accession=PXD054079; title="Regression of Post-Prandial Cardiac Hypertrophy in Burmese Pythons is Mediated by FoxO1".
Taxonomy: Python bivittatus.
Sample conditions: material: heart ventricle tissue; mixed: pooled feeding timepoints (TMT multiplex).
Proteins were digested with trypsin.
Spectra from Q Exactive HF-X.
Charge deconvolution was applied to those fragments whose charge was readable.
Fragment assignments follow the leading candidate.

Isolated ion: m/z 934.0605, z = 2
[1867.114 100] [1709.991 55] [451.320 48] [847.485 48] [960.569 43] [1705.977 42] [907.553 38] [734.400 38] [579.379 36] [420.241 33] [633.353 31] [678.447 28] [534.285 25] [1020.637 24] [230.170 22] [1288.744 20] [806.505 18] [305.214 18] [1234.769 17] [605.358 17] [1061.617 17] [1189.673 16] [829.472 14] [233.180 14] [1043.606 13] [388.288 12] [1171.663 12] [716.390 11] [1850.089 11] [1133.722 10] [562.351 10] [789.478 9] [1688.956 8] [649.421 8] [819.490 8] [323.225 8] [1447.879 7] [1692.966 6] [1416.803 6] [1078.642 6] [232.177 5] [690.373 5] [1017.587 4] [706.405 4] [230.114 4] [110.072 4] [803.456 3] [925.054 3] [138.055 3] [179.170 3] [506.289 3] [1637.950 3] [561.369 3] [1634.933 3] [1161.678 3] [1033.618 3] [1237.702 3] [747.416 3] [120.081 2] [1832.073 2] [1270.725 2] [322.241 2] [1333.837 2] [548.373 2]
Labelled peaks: {"y1": 451.320, "y2": 579.379, "y3": 678.447, "y4": 806.505, "y5": 907.553, "y6": 1020.637, "y7": 1133.722, "y8": 1234.769, "y9": 1333.837, "y10": 1447.879, "b1": 420.241, "b2": 534.285, "b3": 633.353, "b4": 734.400, "b5": 847.485, "b6": 960.569, "b7": 1061.617, "b8": 1189.673, "b9": 1288.744, "b10": 1416.803, "y2-18": 561.369, "y2-17": 562.351, "y4-17": 789.478, "b4-18": 716.390, "b5-18": 829.472, "b7-18": 1043.606, "b8-18": 1171.663, "b9-18": 1270.725, "a2": 506.289, "a3": 605.358, "a4": 706.405, "a5": 819.490, "a7": 1033.618, "a8": 1161.678, "precursor-18(2+)": 925.054, "precursor": 1867.114, "int TQ": 230.114, "whole tag": 305.214}
Potential peptides:
#1 [+304.2071]-DNVTLLTQVQK[+304.2071], probability 0.99
PTMs: a TMTpro tag on the N-terminus and a TMTpro tag on K11; Theoretical neutral mass: 1866.1072 Da; Precursor error: -0.4 ppm; Intensity explained: 76%; Protein: Dynactin subunit 2 isoform X1 (DCTN2, A0A9F2QVX9)